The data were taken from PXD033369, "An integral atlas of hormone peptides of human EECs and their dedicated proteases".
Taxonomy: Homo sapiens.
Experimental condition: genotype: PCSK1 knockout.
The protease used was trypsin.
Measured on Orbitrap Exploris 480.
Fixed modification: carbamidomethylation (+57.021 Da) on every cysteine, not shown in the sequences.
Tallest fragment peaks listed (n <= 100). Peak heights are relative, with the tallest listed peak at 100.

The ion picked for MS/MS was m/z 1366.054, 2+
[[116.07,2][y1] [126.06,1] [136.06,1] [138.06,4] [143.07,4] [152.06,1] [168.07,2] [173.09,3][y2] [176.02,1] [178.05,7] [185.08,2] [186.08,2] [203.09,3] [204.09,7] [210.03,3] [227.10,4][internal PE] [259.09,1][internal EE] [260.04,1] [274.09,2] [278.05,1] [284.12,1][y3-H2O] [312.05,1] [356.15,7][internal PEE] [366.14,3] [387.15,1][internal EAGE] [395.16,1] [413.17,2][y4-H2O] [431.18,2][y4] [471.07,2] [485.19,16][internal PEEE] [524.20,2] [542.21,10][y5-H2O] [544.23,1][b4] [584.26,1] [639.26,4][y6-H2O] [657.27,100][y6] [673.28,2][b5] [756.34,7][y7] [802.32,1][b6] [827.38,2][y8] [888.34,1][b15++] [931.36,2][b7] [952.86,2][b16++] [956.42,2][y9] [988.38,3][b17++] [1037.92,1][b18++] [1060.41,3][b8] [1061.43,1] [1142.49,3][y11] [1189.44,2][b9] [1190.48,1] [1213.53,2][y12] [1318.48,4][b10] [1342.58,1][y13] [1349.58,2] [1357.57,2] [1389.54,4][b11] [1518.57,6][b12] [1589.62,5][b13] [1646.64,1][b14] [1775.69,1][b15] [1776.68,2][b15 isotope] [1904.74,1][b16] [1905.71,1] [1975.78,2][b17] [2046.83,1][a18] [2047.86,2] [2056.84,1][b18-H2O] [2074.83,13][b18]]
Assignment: REEEEEEEEEAEAGEEAVPEEEGP
Confidence: 99%
PTMs: none; Chemical formula: C109H163N27O55; Share of listed intensity explained: 79%; Bonds covered: 18 of 23; Protein: Chromogranin-A (CHGA, P10645); Species: Homo sapiens; Stretches of unproven order: R1-E4, P19-E20